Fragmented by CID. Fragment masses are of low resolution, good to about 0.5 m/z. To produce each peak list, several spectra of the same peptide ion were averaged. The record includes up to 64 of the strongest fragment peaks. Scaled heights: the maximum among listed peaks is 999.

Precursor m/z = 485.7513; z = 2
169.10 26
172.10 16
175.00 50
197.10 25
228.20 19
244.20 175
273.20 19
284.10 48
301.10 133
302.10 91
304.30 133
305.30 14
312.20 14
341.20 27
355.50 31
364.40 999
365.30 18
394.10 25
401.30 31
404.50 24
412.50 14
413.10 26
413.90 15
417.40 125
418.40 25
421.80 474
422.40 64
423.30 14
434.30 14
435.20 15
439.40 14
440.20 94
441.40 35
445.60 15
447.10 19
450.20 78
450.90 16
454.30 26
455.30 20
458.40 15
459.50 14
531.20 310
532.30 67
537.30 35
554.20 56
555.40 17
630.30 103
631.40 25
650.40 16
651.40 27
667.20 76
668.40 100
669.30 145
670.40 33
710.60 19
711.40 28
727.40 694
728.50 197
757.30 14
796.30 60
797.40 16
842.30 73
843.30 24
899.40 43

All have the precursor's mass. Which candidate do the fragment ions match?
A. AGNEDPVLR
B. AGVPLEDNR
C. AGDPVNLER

Option C, AGDPVNLER. b and y ions matched to peaks: 8 for A, 8 for B and 17 for C.

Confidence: 99%
Marked peaks: 175.00 (y1) | 244.20 (b3) | 304.30 (y2) | 341.20 (b4) | 364.40 (y6^2) | 421.80 (y7^2) | 440.20 (b5) | 441.40 (b5+i) | 450.20 (y8^2) | 531.20 (y4) | 532.30 (y4+i) | 537.30 (b6-NH3) | 554.20 (b6) | 630.30 (y5) | 631.40 (y5+i) | 667.20 (b7) | 727.40 (y6) | 728.50 (y6+i) | 796.30 (b8) | 797.40 (b8+i) | 842.30 (y7) | 843.30 (y7+i) | 899.40 (y8)